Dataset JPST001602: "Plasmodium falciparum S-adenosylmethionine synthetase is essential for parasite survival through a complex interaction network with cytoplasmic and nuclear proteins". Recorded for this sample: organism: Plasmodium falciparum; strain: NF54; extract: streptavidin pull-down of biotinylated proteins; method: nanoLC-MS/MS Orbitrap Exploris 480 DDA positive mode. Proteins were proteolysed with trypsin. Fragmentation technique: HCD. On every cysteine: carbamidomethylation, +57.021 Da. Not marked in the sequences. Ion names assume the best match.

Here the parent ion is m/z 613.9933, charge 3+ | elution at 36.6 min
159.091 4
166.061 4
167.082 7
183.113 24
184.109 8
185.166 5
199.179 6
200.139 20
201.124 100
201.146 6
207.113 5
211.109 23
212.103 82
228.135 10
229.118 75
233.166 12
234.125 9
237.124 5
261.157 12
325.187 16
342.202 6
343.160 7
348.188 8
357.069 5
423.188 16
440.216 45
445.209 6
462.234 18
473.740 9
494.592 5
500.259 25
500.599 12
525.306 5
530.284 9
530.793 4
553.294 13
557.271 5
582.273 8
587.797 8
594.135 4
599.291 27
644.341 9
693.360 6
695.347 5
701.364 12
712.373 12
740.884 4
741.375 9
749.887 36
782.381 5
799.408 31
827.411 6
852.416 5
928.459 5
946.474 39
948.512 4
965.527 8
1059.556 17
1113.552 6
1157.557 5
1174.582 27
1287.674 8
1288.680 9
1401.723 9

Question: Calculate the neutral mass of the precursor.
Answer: M = (m/z − 1.00728) × 3 = 1838.958 Da.

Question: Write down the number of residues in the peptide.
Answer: A total of 16 residues.

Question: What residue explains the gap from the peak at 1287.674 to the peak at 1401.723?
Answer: The gap is 114.049, which matches asparagine (N), residue mass 114.043.

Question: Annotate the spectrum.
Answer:
261.157  y2 +NK
348.188  y3 +S
462.234  y4 +N
599.291  y5 +H
712.373  y6 +L
799.408  y7 +S
946.474  y8 +F
473.740  y8++
1059.556  y9 +I
530.284  y9++
1174.582  y10 +D
587.797  y10++
1287.674  y11 +I
644.341  y11++
1401.723  y12 +N
701.364  y12++
749.887  y13++ +P
500.259  y13+++
229.118  b2 +EV
342.202  b3 +I
553.294  b5 +PN
445.209  y4-NH3
695.347  y6-NH3
782.381  y7-NH3
928.459  y8-H2O
1157.557  y10-NH3
740.884  y13-H2O++
741.375  y13-NH3++
211.109  b2-H2O
201.124  a2
525.306  a5
184.109  internal-PN-CO
200.139  internal-NI-CO
212.103  internal-PN
228.135  internal-NI
325.187  internal-IPN
343.160  internal-NID
440.216  internal-PNID
1288.680  y11 iso1

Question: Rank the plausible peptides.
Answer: EVIPNIDIFSLHNSNK
Est. probability: 99%
Other candidates: none close